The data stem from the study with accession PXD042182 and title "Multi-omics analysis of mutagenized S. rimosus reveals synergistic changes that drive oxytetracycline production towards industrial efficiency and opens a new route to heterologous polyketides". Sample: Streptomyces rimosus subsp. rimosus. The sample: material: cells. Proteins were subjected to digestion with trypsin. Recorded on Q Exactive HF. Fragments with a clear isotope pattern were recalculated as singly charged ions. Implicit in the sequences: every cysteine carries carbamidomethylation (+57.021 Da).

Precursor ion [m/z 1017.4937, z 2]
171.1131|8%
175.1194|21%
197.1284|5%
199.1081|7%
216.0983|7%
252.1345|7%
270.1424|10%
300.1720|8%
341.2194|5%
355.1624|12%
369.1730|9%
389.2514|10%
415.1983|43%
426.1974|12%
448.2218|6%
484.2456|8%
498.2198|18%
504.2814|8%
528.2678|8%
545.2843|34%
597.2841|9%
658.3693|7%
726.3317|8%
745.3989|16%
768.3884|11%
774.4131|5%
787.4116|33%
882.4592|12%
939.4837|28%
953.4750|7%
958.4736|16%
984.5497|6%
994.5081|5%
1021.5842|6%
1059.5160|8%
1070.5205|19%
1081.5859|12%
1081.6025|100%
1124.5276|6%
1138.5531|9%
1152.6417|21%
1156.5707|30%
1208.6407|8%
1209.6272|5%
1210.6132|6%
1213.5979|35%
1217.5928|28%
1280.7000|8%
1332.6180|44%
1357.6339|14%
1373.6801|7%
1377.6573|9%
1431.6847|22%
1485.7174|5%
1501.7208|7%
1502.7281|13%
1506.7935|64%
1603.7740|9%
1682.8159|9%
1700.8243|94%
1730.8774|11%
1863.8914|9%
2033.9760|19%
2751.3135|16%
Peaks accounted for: [(175.12, "y1 +R"), (545.28, "y4 +PSW"), (658.37, "y5 +L"), (745.40, "y6 +S"), (882.46, "y7 +H"), (939.48, "y8 +G"), (1070.52, "y9 +M"), (1217.59, "y10 +F"), (1332.62, "y11 +D"), (1431.68, "y12 +V"), (1502.73, "y13 +A"), (1603.77, "y14 +T"), (1700.82, "y15 +P"), (1863.89, "y16 +Y"), (171.11, "b2 +GL"), (1682.82, "y15-H2O")]
First choice: GLYPTAVDFMGHSLPSWR [0.99]
Formula: C94H136N24O25S
Explained intensity: 35%
Bond coverage: 14 of 17
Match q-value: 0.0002
Protein: Major membrane protein I (mmpI2, A0ABY3YUV1)
Species: Streptomyces rimosus
Measured neutral mass: 2032.973 Da